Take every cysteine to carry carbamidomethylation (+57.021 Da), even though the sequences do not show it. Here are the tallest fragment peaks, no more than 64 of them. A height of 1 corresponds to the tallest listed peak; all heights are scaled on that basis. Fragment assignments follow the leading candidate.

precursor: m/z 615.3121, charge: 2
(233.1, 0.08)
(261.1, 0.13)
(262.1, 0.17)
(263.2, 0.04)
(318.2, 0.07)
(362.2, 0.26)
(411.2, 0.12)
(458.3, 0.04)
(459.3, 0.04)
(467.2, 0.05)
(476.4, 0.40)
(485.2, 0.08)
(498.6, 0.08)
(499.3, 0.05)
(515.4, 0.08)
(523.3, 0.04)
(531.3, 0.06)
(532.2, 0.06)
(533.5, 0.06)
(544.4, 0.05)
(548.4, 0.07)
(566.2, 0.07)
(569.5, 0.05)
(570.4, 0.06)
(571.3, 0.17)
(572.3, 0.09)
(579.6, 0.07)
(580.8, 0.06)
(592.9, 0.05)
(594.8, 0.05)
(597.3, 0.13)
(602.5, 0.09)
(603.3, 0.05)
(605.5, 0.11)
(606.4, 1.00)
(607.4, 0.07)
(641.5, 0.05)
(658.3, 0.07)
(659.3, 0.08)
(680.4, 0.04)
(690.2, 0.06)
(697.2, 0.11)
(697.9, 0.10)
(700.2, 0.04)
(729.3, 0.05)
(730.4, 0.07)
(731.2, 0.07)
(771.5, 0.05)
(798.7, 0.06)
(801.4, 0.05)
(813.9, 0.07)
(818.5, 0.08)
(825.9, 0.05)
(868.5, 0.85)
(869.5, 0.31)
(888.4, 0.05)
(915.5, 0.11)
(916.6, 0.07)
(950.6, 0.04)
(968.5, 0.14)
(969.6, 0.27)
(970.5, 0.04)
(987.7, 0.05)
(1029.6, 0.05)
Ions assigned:
- a2, 233.1
- b2, 261.1
- y2, 262.1
- b3, 362.2
- y9-H2O(2+), 476.4
- y5, 571.3
- b5, 572.3
- precursor-H2O(2+), 606.4
- y6, 658.3
- b6, 659.3
- y7, 771.5
- y8, 868.5
- y8 iso1, 869.5
- b9, 968.5
- y9, 969.6
- y9 iso1, 970.5
Candidates: {"PYTPISPPDSR": "very strong"}
Modified residues: none
Calculated mass: 1228.6088 Da
Intensity explained: 57%
Bonds covered: 6 of 10
Protein's organism: Ceratopteris richardii

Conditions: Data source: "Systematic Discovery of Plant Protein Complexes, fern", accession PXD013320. The analysed material came from Ceratopteris richardii. Recorded for this sample: run type: fraction series; material: frond extract; extract: native extract, size exclusion chromatography. Digestion of the proteins employed trypsin. The instrument used was Orbitrap Fusion. MS2 resolution: low (0.5 m/z tolerance).